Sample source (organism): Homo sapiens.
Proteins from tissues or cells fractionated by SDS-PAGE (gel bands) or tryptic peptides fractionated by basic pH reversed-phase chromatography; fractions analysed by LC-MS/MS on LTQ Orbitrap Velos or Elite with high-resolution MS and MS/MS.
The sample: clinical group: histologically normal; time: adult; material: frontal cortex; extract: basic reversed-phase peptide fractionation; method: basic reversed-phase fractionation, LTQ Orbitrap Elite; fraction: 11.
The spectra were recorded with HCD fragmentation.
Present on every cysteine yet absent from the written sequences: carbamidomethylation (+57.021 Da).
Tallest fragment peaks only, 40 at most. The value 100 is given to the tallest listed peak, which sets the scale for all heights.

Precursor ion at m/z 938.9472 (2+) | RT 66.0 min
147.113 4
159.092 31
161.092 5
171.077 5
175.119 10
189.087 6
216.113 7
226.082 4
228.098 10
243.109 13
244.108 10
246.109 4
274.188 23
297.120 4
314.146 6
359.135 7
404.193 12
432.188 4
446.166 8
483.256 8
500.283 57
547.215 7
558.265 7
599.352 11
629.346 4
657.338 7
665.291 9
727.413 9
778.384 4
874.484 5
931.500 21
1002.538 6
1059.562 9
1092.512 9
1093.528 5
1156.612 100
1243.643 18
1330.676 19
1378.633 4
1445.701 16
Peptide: TSGWDSSPGAGFQVPEVR
P(correct): 99%
Mods: none
Calculated monoisotopic mass: 1875.8751 Da
Cleavages seen: 15 of 17
Organism: Homo sapiens
Neutral mass: 1875.880 Da
Peak identities:
147.113 4 none
159.092 31 imm W
161.092 5 a2
171.077 5 b2-H2O
175.119 10 y1
189.087 6 b2
216.113 7 internal-GW-CO
226.082 4 none
228.098 10 b3-H2O
243.109 13 none
244.108 10 internal-GW
246.109 4 b3
274.188 23 y2
297.120 4 none
314.146 6 none
359.135 7 internal-GWD
404.193 12 a4
432.188 4 b4
446.166 8 internal-SGWD
483.256 8 y4-NH3
500.283 57 y4
547.215 7 b5
558.265 7 internal-PGAGFQ
599.352 11 y5
629.346 4 none
657.338 7 none
665.291 9 none
727.413 9 y6
778.384 4 none
874.484 5 y7
931.500 21 y8
1002.538 6 y9
1059.562 9 y10
1092.512 9 none
1093.528 5 none
1156.612 100 y11
1243.643 18 y12
1330.676 19 y13
1378.633 4 none
1445.701 16 y14